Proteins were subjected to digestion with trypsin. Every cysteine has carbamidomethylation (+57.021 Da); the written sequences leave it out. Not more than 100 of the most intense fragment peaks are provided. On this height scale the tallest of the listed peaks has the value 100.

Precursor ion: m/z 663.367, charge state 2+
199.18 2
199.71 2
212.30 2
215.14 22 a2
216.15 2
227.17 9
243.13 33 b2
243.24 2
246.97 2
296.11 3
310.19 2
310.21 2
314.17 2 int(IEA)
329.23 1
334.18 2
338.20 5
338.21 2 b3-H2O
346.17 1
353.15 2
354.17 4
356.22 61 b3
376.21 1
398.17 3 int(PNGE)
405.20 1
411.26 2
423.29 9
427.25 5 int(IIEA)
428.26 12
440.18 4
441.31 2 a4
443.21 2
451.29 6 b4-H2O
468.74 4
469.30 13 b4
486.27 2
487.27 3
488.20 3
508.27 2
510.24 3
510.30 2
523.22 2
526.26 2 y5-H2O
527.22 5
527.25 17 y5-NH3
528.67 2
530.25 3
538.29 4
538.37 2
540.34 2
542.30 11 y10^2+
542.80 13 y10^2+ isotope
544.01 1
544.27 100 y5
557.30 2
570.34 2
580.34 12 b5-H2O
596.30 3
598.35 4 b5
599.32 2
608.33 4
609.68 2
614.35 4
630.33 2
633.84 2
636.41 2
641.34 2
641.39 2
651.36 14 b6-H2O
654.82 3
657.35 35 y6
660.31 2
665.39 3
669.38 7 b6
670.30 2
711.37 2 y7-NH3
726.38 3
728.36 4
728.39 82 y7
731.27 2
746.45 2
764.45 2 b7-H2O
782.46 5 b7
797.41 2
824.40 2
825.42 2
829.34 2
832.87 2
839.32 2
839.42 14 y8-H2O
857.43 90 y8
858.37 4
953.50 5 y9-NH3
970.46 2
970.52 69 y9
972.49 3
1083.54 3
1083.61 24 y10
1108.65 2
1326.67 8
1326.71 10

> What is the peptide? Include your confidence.
ELIIEALPNGEK
Probability: 99%
Other candidates: none

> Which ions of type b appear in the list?
b2, b3, b4, b5, b6 and b7.

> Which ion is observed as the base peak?
The signal at m/z 544.27 is annotated y5: the last 5 residues (PNGEK), charge 1+.

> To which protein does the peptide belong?
N-terminal acetyltransferase B complex subunit MDM20 (MDM20, Q12387), residues 625 to 636.